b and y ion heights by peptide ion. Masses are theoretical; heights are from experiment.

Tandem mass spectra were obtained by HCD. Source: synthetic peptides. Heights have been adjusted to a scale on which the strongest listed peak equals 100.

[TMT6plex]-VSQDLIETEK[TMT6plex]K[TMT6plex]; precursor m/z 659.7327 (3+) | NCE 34
#1 329.239, int 80 b1
#2 367.270, int 60 y2^2+
#3 376.276, int 50 y1
#4 416.271, int 20 b2
#5 431.792, int 15 y3^2+
#6 482.316, int 100 y4^2+
#7 544.329, int 10 b3
#8 546.837, int 35 y5^2+
#9 603.379, int 30 y6^2+
#10 717.434, int 20 y8^2+
#11 733.534, int 10 y2
#12 772.440, int 45 b5
#13 781.464, int 10 y9^2+
#14 801.461, int 20 b10^2+
#15 824.980, int 75 y10^2+
#16 862.576, int 10 y3
#17 885.524, int 15 b6
#18 963.624, int 10 y4
#19 1014.567, int 20 b7
#20 1092.667, int 15 y5
#21 1244.657, int 5 b9

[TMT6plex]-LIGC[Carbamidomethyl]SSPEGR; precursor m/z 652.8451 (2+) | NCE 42
#1 175.119, int 46 y1
#2 232.140, int 91 y2
#3 343.254, int 100 b1
#4 361.183, int 2 y3
#5 456.338, int 34 b2
#6 458.236, int 26 y4
#7 513.360, int 23 b3
#8 545.268, int 12 y5
#9 632.300, int 9 y6
#10 673.390, int 20 b4
#11 760.422, int 16 b5
#12 792.331, int 5 y7
#13 847.455, int 18 b6
#14 849.352, int 23 y8
#15 962.436, int 22 y9
#16 1073.550, int 3 b8

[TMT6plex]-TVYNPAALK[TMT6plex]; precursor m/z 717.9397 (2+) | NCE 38
#1 331.218, int 98 b1
#2 364.747, int 4 y5^2+
#3 376.276, int 83 y1
#4 430.286, int 87 b2
#5 489.360, int 41 y2
#6 560.397, int 38 y3
#7 593.350, int 51 b3
#8 631.434, int 12 y4
#9 707.393, int 76 b4
#10 728.487, int 100 y5
#11 804.445, int 5 b5
#12 842.530, int 23 y6
#13 875.482, int 15 b6
#14 946.520, int 18 b7
#15 1005.593, int 20 y7
#16 1059.604, int 9 b8
#17 1104.661, int 9 y8

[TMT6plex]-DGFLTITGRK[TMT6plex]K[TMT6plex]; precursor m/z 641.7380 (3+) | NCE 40
#1 345.197, int 81 b1
#2 376.276, int 100 y1
#3 402.219, int 23 b2
#4 473.832, int 12 y4^2+
#5 524.356, int 6 y5^2+
#6 549.287, int 53 b3
#7 580.898, int 7 y6^2+
#8 595.840, int 12 b9^2+
#9 631.421, int 16 y7^2+
#10 662.371, int 32 b4
#11 687.964, int 14 y8^2+
#12 733.534, int 22 y2
#13 763.419, int 36 b5
#14 790.008, int 71 y10^2+
#15 1047.704, int 8 y5

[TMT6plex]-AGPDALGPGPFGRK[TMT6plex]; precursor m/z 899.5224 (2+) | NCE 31
#1 301.207, int 23 b1
#2 358.229, int 15 b2
#3 376.276, int 22 y1
#4 494.301, int 5 y7^2+
#5 522.811, int 6 y8^2+
#6 570.308, int 100 b4
#7 579.353, int 3 y9^2+
#8 589.398, int 4 y3
#9 614.872, int 74 y10^2+
#10 641.346, int 15 b5
#11 711.888, int 11 b13^2+
#12 749.422, int 27 y13^2+
#13 754.430, int 24 b6
#14 811.451, int 19 b7
#15 833.519, int 6 y5
#16 965.525, int 3 b9
#17 987.594, int 19 y7
#18 1044.615, int 35 y8
#19 1157.699, int 14 y9
#20 1209.646, int 3 b11
#21 1228.736, int 91 y10
#22 1422.769, int 7 b13
#23 1440.816, int 13 y12
#24 1497.838, int 17 y13

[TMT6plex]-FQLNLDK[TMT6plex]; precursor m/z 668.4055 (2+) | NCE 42
#1 376.276, int 100 y1
#2 377.239, int 60 b1
#3 491.303, int 26 y2
#4 505.297, int 76 b2
#5 604.387, int 15 y3
#6 618.381, int 21 b3
#7 718.430, int 20 y4
#8 732.424, int 30 b4
#9 831.514, int 12 y5
#10 845.508, int 6 b5
#11 959.572, int 6 y6
#12 960.535, int 17 b6